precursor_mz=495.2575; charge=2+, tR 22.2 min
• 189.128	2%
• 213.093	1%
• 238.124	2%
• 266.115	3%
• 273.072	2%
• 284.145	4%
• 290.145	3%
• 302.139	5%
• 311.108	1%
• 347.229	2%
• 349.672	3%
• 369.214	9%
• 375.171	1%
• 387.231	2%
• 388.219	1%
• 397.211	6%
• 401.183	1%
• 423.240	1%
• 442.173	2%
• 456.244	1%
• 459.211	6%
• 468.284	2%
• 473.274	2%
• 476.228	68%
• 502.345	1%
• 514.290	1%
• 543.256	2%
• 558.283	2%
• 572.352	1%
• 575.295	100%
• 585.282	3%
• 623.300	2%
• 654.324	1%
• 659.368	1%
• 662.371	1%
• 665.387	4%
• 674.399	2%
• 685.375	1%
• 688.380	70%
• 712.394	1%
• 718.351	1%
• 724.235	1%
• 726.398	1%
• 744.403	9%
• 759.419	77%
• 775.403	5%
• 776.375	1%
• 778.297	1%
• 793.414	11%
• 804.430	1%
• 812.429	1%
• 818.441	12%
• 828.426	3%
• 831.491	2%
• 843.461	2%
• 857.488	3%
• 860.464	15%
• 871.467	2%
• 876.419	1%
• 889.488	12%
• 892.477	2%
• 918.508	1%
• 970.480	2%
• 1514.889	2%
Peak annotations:
- y2, 290.145
- y3, 476.228
- y4, 575.295
- y5, 688.380
- y6, 759.419
- y7, 860.464
- b3, 302.139
- b5, 514.290
- b4-H2O, 397.211
- VWD internal, 401.183
Best hit: ETALVWDR
Conf.: firm, 99%
Other candidates: none
Molecular formula: C44H68N12O14
Monoisotopic mass: 988.4978 Da
Mass error: +2.7 ppm
Matched intensity: 70%
Backbone bonds with an ion: 6 of 7

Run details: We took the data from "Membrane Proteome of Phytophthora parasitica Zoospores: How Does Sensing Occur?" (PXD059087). The sample was prepared from Phytophthora nicotianae. The sample: material: zoospore flagella membrane fraction; time: zoospore stage; medium: V8 liquid medium, then 2% water agar for 7 days, zoospores released in water; extract: membrane-enriched (Mem-PER), SDS-PAGE gel band in-gel tryptic digest. enzyme=trypsin. The spectra were recorded on timsTOF Pro.